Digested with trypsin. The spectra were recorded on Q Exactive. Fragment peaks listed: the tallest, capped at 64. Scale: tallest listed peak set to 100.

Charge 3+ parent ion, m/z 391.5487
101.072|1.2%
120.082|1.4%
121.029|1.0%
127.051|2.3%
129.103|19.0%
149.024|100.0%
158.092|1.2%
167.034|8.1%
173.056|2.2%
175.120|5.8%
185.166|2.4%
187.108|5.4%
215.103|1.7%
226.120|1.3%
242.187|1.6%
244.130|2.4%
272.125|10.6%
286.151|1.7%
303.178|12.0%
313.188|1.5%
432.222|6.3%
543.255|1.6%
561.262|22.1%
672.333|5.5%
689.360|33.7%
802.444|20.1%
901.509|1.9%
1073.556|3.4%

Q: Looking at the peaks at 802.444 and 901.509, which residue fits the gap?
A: The distance between the peaks is 99.065, which fits the residue mass of valine (V), 99.068.

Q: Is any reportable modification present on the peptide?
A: No, none to report.

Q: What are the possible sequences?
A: VGDVLKEEQR
Conf.: 99%

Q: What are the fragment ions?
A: 175.120 [y1]; 303.178 [y2]; 432.222 [y3]; 561.262 [y4]; 689.360 [y5]; 802.444 [y6]; 901.509 [y7]; 1073.556 [y9]; 272.125 [b3]; 158.092 [y1-NH3]; 286.151 [y2-NH3]; 543.255 [y4-H2O]; 672.333 [y5-NH3]; 129.103 [a2]; 244.130 [a3]; 173.056 [int GD]; 187.108 [int DV-CO]; 215.103 [int DV]; 242.187 [int LK]; 101.072 [Q immonium]

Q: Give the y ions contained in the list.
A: y1, y2, y3, y4, y5, y6, y7 and y9.